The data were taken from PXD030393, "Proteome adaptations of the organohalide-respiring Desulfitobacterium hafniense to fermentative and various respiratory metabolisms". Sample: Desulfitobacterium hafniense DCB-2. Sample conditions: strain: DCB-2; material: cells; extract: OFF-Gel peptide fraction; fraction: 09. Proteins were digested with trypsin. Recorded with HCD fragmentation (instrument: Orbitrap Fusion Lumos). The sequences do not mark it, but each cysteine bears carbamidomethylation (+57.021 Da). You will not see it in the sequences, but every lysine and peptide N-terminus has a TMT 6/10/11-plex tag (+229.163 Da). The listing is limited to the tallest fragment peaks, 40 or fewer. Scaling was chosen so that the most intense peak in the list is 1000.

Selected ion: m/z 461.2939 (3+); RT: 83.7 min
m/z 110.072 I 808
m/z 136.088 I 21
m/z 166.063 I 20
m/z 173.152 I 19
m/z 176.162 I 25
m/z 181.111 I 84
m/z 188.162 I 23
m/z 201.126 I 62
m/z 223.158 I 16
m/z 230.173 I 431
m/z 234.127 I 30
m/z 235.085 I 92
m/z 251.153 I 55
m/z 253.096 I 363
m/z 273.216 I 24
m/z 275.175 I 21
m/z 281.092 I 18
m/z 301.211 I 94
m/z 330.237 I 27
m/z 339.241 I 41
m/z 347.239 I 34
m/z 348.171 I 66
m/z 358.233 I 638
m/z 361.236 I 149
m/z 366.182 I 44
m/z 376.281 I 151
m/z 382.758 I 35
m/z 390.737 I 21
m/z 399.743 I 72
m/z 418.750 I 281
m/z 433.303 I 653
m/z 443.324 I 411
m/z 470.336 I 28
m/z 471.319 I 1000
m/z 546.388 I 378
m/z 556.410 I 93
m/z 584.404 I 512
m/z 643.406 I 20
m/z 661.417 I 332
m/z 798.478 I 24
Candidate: AGLLHDLGK 0.90 / AGLLHDIGK 0.05
Formula: C57[13C]8H110N14[15N]2O16 | Matched intensity: 91% | Cleavages seen: 8 of 8 | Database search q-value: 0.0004 | Neutral mass: 1380.860 Da | Order not fixed by the main ion series: none
Explained peaks (top candidate): imm H at 110.072, LH-CO internal at 223.158, whole tag at 230.173, LH internal at 251.153, HD internal at 253.096, a1 at 273.216, b1 at 301.211, a2 at 330.237, b2 at 358.233, b5^2+ at 361.236, LHD internal at 366.182, y1 at 376.281, y5-H2O^2+ at 390.737, y5^2+ at 399.743, b6^2+ at 418.750, y2 at 433.303, a3 at 443.324, b3 at 471.319, y3 at 546.388, a4 at 556.410, b4 at 584.404, y4-H2O at 643.406, y4 at 661.417, y5 at 798.478